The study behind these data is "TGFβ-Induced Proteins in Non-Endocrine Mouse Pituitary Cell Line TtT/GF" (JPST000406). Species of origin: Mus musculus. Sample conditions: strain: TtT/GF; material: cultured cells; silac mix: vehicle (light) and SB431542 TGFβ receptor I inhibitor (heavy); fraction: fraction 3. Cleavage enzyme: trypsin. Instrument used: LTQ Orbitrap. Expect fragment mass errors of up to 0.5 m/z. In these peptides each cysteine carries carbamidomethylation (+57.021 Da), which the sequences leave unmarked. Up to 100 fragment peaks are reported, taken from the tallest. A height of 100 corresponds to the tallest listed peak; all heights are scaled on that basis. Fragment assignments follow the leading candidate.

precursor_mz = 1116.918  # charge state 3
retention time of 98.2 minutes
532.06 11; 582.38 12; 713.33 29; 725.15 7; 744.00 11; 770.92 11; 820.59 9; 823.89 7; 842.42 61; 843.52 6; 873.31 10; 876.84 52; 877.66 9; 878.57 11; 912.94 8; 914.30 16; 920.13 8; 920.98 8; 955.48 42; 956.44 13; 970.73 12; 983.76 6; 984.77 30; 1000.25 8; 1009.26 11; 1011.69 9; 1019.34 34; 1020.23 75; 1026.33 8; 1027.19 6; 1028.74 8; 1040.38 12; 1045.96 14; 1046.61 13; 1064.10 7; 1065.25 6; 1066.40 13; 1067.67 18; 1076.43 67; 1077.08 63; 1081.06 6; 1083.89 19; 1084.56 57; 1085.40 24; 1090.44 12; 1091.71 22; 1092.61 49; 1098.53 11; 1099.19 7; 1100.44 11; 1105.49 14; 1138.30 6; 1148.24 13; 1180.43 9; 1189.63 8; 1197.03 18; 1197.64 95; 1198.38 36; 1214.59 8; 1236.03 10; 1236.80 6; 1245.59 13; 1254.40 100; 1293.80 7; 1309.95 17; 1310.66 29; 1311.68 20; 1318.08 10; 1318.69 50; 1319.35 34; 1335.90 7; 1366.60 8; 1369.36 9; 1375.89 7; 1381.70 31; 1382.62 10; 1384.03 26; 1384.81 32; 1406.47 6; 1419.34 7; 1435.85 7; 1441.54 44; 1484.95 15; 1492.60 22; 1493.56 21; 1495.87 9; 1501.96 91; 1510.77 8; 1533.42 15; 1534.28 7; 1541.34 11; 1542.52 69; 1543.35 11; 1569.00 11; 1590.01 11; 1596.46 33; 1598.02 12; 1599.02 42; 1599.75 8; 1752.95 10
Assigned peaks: {"y5": 582.38, "y6": 713.33, "y7": 842.42, "y8": 955.48, "y9": 1084.56, "y10": 1197.64, "y11": 1310.66, "y12": 1381.70, "y22(2+)": 1236.03, "y27(2+)": 1501.96, "y28(2+)": 1569.00, "b8": 878.57, "b12": 1366.60, "b13": 1495.87, "b15(2+)": 820.59, "b16": 1752.95, "b16(2+)": 876.84, "b18(2+)": 984.77, "b19(2+)": 1020.23, "b20(2+)": 1076.43, "b23(2+)": 1254.40, "b24(2+)": 1318.69, "b26(2+)": 1441.54, "b27(2+)": 1484.95, "b28(2+)": 1542.52, "b29(2+)": 1599.02, "b20-18(2+)": 1067.67, "b28-18(2+)": 1533.42, "b29-18(2+)": 1590.01, "y7 iso1": 843.52, "y8 iso1": 956.44, "y9 iso1": 1085.40, "y11 iso1": 1311.68, "y12 iso1": 1382.62}
Call: IVK[Label:13C(6)]PNGEK[Label:13C(6)]PDEFESGISQALLELEMNSDLK[Label:13C(6)]
Chance of being right: 0.99
Not ruled out: none close
Mods: a heavy SILAC label on K3, a heavy SILAC label on K8 and a heavy SILAC label on K30 | Theoretical neutral mass: 3347.7305 Da | Backbone bonds with an ion: 19 of 29 | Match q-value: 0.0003 | Organism: Mus musculus | Residues the ladder does not order: I1-V2, P4-K8, P9-F12, S14-G15, S17-Q18